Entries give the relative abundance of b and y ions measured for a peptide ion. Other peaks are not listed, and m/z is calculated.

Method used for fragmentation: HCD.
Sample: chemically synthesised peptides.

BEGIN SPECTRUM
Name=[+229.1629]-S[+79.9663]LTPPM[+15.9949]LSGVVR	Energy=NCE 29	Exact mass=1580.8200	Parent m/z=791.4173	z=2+
175.119 , 0.44 = y1
274.187 , 0.05 = y2
397.169 , 0.53 = b1
430.277 , 0.20 = y4
486.271 , 0.13 = y9++
510.253 , 0.08 = b2
517.309 , 0.07 = y5
611.300 , 0.31 = b3
630.393 , 0.08 = y6
777.429 , 0.04 = y7
874.482 , 0.08 = y8
952.441 , 0.05 = b6
971.534 , 1.00 = y9
1072.582 , 0.20 = y10
1185.666 , 0.19 = y11
END SPECTRUM

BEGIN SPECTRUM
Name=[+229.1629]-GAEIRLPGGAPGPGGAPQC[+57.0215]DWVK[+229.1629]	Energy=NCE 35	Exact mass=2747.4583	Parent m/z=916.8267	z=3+
287.192 , 0.09 = b1
358.229 , 0.08 = b2
376.276 , 1.00 = y1
378.732 , 0.14 = b5++
475.344 , 0.29 = y2
487.271 , 0.28 = b3
576.340 , 0.15 = b10++
581.300 , 0.20 = y7++
600.355 , 0.08 = b4
624.867 , 0.06 = b11++
653.377 , 0.15 = b12++
661.423 , 0.58 = y3
722.366 , 0.08 = y11++
730.415 , 0.09 = b14++
756.457 , 0.09 = b5
758.925 , 0.39 = b15++
776.450 , 0.15 = y4
794.444 , 0.43 = b16++
799.403 , 0.20 = y13++
869.541 , 0.13 = b6
907.000 , 0.09 = b18++
936.481 , 0.29 = y5
1044.528 , 0.39 = b20++
1131.604 , 0.08 = y20++
1151.673 , 0.33 = b10
1161.592 , 0.60 = y7
1305.748 , 0.11 = b12
1459.822 , 0.07 = b14
1587.880 , 0.11 = b16
END SPECTRUM

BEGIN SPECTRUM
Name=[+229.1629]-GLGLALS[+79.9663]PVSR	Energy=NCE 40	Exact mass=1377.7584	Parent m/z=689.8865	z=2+
175.119 , 0.24 = y1
262.151 , 0.07 = y2
287.192 , 0.10 = b1
400.276 , 0.08 = b2
457.297 , 0.08 = b3
458.272 , 0.22 = y4
570.381 , 0.15 = b4
641.418 , 1.00 = b5
754.502 , 0.03 = b6
END SPECTRUM

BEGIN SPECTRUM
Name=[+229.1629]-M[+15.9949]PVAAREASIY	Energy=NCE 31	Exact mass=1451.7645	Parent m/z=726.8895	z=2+
182.081 , 0.09 = y1
295.165 , 0.08 = y2
377.206 , 0.70 = b1
436.255 , 0.06 = b6++
500.776 , 0.05 = b7++
536.295 , 0.04 = b8++
538.790 , 0.05 = y10++
573.327 , 0.08 = b3
579.811 , 0.14 = b9++
636.353 , 0.19 = b10++
644.364 , 0.08 = b4
715.401 , 0.06 = b5
738.378 , 0.03 = y6
809.415 , 0.05 = y7
880.452 , 0.09 = y8
979.521 , 0.05 = y9
1071.582 , 0.01 = b8
1076.573 , 1.00 = y10
1158.614 , 0.01 = b9
END SPECTRUM

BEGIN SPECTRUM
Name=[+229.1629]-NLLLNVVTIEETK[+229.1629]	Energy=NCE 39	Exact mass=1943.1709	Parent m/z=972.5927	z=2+
344.213 , 0.71 = b1
376.276 , 0.36 = y1
457.297 , 0.94 = b2
477.323 , 0.41 = y2
570.381 , 1.00 = b3
606.366 , 0.26 = y3
683.465 , 0.49 = b4
735.409 , 0.30 = y4
797.508 , 0.65 = b5
848.493 , 0.14 = y5
896.577 , 0.40 = b6
949.540 , 0.35 = y6
995.645 , 0.21 = b7
1048.609 , 0.27 = y7
1096.693 , 0.08 = b8
1147.677 , 0.11 = y8
1209.777 , 0.02 = b9
1261.720 , 0.21 = y9
1338.819 , 0.04 = b10
1374.804 , 0.15 = y10
1467.862 , 0.02 = b11
1487.888 , 0.05 = y11
1600.972 , 0.02 = y12
END SPECTRUM

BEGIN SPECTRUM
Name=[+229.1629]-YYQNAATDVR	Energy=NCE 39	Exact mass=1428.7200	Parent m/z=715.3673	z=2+
175.119 , 0.21 = y1
274.187 , 1.00 = y2
389.214 , 0.01 = y3
393.234 , 0.16 = b1
556.297 , 0.09 = b2
561.299 , 0.01 = y5
632.336 , 0.02 = y6
684.355 , 0.09 = b3
746.379 , 0.02 = y7
798.398 , 0.09 = b4
869.435 , 0.07 = b5
874.438 , 0.02 = y8
940.473 , 0.04 = b6
1037.501 , 0.04 = y9
1041.520 , 0.01 = b7
1156.547 , 0.12 = b8
END SPECTRUM

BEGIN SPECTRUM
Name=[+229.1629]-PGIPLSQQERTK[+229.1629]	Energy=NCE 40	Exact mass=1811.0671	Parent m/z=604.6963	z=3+
317.216 , 0.12 = y3++
327.223 , 0.01 = b1
376.276 , 0.22 = y1
381.737 , 0.02 = y4++
384.244 , 0.51 = b2
445.766 , 0.03 = y5++
477.323 , 0.27 = y2
497.328 , 1.00 = b3
509.796 , 0.02 = y6++
553.312 , 0.05 = y7++
594.381 , 0.03 = b4
609.854 , 0.02 = y8++
633.424 , 0.06 = y3
658.380 , 0.75 = y9++
668.383 , 0.04 = b10++
707.465 , 0.19 = b5
714.922 , 0.07 = y10++
743.433 , 0.06 = y11++
762.467 , 0.03 = y4
794.497 , 0.09 = b6
890.526 , 0.04 = y5
922.556 , 0.05 = b7
1018.584 , 0.04 = y6
1050.615 , 0.02 = b8
1105.616 , 0.11 = y7
1179.657 , 0.04 = b9
1218.700 , 0.07 = y8
1315.753 , 0.86 = y9
1428.837 , 0.05 = y10
1485.859 , 0.07 = y11
END SPECTRUM

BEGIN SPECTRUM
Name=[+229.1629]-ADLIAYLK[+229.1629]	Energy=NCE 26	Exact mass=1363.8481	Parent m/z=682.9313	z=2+
301.207 , 0.17 = b1
376.276 , 0.46 = y1
416.234 , 1.00 = b2
489.360 , 0.28 = y2
529.318 , 0.33 = b3
642.402 , 0.57 = b4
652.423 , 0.42 = y3
713.440 , 0.49 = b5
723.460 , 0.78 = y4
836.544 , 0.39 = y5
876.503 , 0.34 = b6
949.628 , 0.78 = y6
989.587 , 0.37 = b7
1064.655 , 0.17 = y7
END SPECTRUM

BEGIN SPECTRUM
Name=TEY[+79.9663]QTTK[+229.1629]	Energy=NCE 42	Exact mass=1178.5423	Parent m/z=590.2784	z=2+
231.098 , 0.72 = b2
376.276 , 0.96 = y1
474.127 , 0.19 = b3
477.323 , 0.99 = y2
578.371 , 1.00 = y3
706.430 , 0.17 = y4
949.459 , 0.19 = y5
END SPECTRUM